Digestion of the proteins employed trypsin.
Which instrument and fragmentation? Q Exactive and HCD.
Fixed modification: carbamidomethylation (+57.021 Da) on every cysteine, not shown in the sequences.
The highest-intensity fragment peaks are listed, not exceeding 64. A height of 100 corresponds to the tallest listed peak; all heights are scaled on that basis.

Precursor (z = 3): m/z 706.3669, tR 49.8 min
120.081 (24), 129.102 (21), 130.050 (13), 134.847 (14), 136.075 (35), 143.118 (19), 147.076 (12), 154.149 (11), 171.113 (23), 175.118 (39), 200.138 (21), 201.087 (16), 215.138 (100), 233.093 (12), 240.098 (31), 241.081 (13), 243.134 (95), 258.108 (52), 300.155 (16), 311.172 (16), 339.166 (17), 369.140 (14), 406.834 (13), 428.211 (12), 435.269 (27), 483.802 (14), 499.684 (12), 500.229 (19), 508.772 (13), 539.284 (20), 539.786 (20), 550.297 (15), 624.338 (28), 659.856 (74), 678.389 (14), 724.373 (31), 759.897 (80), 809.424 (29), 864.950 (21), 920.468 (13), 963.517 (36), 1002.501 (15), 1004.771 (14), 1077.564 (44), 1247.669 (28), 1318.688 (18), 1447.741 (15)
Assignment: LEEQVAEAGINGLDKDFLR
Confidence in the match: 99%
Mods: none; Calculated mass: 2116.0800 Da; Backbone bonds with an ion: 13 of 18; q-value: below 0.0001; Measured neutral mass: 2116.079 Da
Fragment assignments:
m/z 120.08: imm(F)
m/z 143.12: internal VA-CO
m/z 171.11: internal VA
m/z 175.12: y1
m/z 201.09: internal AE
m/z 215.14: a2
m/z 240.10: internal EQ-H2O
m/z 243.13: b2
m/z 258.11: internal EQ
m/z 300.16: internal VAE
m/z 428.21: internal EQVA
m/z 435.27: y3
m/z 500.23: b4
m/z 539.28: y9 2+
m/z 539.79: y9 2+ 13C
m/z 550.30: y4
m/z 624.34: y11 2+
m/z 659.86: y12 2+
m/z 678.39: y5
m/z 724.37: y13 2+
m/z 759.90: y14 2+
m/z 809.42: y15 2+
m/z 864.95: y16-NH3 2+
m/z 963.52: y8
m/z 1002.50: y18 2+
m/z 1077.56: y9
m/z 1247.67: y11
m/z 1447.74: y13